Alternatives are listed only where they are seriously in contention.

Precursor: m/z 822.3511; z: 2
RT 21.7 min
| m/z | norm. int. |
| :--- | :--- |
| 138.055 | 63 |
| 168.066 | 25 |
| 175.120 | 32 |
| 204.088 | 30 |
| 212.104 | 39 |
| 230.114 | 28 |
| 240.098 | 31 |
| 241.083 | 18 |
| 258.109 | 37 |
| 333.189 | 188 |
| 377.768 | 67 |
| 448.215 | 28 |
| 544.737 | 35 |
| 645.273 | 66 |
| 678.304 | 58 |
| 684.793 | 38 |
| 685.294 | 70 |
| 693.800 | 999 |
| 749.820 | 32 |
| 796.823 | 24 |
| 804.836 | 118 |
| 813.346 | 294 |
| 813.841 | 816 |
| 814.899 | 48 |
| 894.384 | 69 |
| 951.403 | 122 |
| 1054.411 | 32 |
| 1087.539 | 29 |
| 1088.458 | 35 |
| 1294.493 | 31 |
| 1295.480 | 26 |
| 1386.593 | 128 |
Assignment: QEPGGSHGSETEDTGR 99%
Modifications: none | Monoisotopic mass: 1642.6819 Da | Explained intensity: 85% | Backbone bonds with an ion: 9 of 15 | From protein: G patch domain-containing protein 8 (GPATCH8, Q9UKJ3) | Protein's organism: Homo sapiens | Measured neutral mass: 1642.688 Da | Order not fixed by the main ion series: Q1-E2, G4-S6, S9-E10, T11-E12, T14-G15
Matched peaks: y1 at 175.120, internal PGG at 212.104, a2 at 230.114, b2-H2O at 240.098, b2-NH3 at 241.083, b2 at 258.109, y3 at 333.189, y4 at 448.215, y10++ at 544.737, y13++ at 645.273, y6 at 678.304, y14-H2O++ at 684.793, y14++ at 693.800, precursor-H2O++ at 813.346, precursor-NH3++ at 813.841, y8 at 894.384, y9 at 951.403, y10 at 1088.458, b13-NH3 at 1294.493, y14 at 1386.593

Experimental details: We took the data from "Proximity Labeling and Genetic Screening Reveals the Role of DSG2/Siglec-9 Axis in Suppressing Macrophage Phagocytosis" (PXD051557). This sample is of Homo sapiens origin. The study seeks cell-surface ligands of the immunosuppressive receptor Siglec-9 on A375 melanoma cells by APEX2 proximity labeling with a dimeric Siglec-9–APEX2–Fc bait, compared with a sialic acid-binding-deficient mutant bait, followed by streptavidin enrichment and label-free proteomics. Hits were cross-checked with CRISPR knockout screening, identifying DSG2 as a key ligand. Experimental condition: strain: A375 melanoma cell line; material: cells; extract: streptavidin enrichment of biotinylated proteins. The protein sample was treated with trypsin for digestion. Which instrument and fragmentation? Q Exactive and HCD.